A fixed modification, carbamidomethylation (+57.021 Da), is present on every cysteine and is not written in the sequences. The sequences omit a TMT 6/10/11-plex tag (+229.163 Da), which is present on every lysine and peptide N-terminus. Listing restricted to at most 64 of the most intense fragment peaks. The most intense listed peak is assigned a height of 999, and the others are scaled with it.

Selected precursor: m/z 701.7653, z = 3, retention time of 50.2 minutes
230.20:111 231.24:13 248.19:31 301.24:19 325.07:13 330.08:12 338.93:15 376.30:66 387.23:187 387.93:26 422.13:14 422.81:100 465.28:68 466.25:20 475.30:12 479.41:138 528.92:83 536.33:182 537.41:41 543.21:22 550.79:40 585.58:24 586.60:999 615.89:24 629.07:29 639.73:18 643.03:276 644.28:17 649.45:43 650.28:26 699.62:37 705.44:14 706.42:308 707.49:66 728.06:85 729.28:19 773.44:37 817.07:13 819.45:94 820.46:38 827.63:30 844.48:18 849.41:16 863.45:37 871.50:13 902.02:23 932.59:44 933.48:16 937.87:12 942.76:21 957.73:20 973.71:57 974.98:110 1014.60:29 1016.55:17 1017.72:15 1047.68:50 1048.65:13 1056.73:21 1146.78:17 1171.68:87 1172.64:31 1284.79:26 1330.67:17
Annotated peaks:
m/z 376.30: y1 +K
m/z 536.33: y2 +C
m/z 649.45: y3 +I
m/z 706.42: y4 +G
m/z 819.45: y5 +I
m/z 932.59: y6 +I
m/z 1047.68: y7 +D
m/z 902.02: y12^2
m/z 301.24: b1 +A
m/z 773.44: b3 +KD
m/z 387.23: b3^2
m/z 422.81: b4^2 +A
m/z 479.41: b5^2 +L
m/z 1056.73: b6 +V
m/z 528.92: b6^2
m/z 1171.68: b7 +D
m/z 586.60: b7^2
m/z 1284.79: b8 +I
m/z 643.03: b8^2
m/z 699.62: b9^2 +I
m/z 728.06: b10^2 +G
m/z 537.41: y2+i
m/z 707.49: y4+i
m/z 820.46: y5+i
m/z 933.48: y6+i
m/z 1048.65: y7+i
m/z 1172.64: b7+i
Best hit: AKDALVDIIGICK, probability 99%
Matched intensity: 75% | Bond coverage: 11 of 12 | Protein: Replication protein A 70 kDa DNA-binding subunit (Rpa1, Q8VEE4) | Species: Mus musculus | Precursor neutral mass: 2102.274 Da

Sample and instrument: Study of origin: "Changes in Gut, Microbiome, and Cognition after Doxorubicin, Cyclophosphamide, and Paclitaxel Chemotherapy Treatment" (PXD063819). The biological source of the sample is Mus musculus. Proteins were subjected to digestion with trypsin. Instrument of acquisition: Orbitrap Eclipse. Fragment tolerance: 0.5 m/z.